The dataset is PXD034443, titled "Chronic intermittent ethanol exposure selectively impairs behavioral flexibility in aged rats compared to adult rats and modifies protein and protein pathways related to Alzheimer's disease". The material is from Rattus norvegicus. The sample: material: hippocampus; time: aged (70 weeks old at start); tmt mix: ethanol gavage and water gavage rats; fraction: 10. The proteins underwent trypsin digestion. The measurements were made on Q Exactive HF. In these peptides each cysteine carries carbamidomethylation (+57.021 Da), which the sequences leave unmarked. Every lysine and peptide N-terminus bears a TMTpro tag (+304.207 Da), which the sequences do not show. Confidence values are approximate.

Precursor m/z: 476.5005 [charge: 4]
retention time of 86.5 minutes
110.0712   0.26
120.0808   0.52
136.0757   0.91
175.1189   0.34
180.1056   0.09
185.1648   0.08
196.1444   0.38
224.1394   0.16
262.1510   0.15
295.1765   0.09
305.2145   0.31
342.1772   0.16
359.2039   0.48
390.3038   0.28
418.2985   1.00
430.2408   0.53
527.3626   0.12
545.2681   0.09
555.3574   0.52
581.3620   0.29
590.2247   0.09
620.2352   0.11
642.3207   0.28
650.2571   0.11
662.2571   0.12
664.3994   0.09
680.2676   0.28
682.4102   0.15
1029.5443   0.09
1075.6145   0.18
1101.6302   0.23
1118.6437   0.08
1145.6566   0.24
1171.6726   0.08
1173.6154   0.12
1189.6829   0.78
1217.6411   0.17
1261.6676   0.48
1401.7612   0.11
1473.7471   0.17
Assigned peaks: 175.12 = y1 | 262.15 = y2 | 359.20 = y3 | 180.11 = y3^2 | 430.24 = y4 | 545.27 = y5 | 642.32 = y6 | 418.30 = b1 | 581.36 = b2 | 682.41 = b3 | 1261.67 = b8 | 1473.75 = b10 | 342.18 = y3-17 | 664.40 = b3-18 | 390.30 = a1 | 136.08 = imm Y | 305.21 = tag ion
Likeliest peptide: LYTLVLTDPDAPSR with a calcium ion in place of two protons (+37.947 Da) (unlocalised) (0.90)
Source protein: Phosphatidylethanolamine-binding protein 1 (Pebp1, P31044) | Protein's organism: Rattus norvegicus